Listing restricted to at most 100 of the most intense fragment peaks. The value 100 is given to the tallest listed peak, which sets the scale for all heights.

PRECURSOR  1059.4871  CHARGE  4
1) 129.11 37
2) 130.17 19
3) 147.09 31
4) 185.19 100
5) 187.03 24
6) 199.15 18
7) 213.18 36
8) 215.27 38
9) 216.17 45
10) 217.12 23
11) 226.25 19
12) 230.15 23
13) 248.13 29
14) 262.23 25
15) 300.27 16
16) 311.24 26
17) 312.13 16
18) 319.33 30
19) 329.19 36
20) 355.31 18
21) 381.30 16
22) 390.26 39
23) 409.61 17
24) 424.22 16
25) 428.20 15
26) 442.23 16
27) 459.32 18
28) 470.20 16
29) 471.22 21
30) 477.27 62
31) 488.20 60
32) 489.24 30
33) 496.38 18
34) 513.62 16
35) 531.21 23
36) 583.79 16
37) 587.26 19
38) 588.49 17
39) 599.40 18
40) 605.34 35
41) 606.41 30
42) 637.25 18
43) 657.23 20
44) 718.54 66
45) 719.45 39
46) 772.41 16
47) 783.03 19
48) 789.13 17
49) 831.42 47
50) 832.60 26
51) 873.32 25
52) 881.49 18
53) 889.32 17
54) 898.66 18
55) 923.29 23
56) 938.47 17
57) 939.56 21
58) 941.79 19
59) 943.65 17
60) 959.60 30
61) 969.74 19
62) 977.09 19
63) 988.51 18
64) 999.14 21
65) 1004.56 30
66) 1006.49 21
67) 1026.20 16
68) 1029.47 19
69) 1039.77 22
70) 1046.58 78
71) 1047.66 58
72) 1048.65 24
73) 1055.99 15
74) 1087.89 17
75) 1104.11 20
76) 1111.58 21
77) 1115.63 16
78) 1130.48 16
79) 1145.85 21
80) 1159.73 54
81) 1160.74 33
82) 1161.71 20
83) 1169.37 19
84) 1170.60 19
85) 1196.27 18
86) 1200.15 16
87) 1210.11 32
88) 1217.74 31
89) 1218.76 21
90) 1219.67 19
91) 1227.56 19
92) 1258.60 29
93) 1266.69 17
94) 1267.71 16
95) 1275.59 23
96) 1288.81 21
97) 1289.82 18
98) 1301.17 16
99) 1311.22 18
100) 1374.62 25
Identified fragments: 147.09 y1 +K, 248.13 y2 +T, 319.33 y3 +A, 390.26 y4 +A, 477.27 y5 +S, 605.34 y6 +Q, 718.54 y7 +L, 831.42 y8 +L, 959.60 y9 +Q, 1046.58 y10 +S, 1159.73 y11 +I, 1288.81 y12 +E, 213.18 b2 +VI, 300.27 b3 +S, 428.20 b4 +Q, 772.41 b7 +DTQ, 1006.49 b9 +PH, 1266.69 b22^2+, 129.11 y1-H2O, 230.15 y2-H2O, 459.32 y5-H2O, 1217.74 b22-H3PO4^2+, 185.19 a2, 988.51 b9-H2O or b17-H3PO4^2+, 719.45 y7 isotope, 832.60 y8 isotope, 1047.66 y10 isotope, 1160.74 y11 isotope, 1289.82 y12 isotope
ID: VISQDTQPHQQKS(ph)PS(ph)HDNEAGSVDNSEISQLLQSAATK
Reliability: 30%
Next best: VISQDTQPHQQKS(ph)PSHDNEAGS(ph)VDNSEISQLLQSAATK (25%); VISQDTQPHQQKS(ph)PSHDNEAGSVDNS(ph)EISQLLQSAATK (20%)
The doubt is over which residue is modified.
Measured neutral mass: 4233.919 Da

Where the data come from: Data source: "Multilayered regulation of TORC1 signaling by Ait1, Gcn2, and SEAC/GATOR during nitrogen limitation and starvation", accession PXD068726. Species: Saccharomyces cerevisiae. For digestion, trypsin was used. Data acquired on Orbitrap Fusion Lumos. Expect fragment mass errors of up to 0.5 m/z.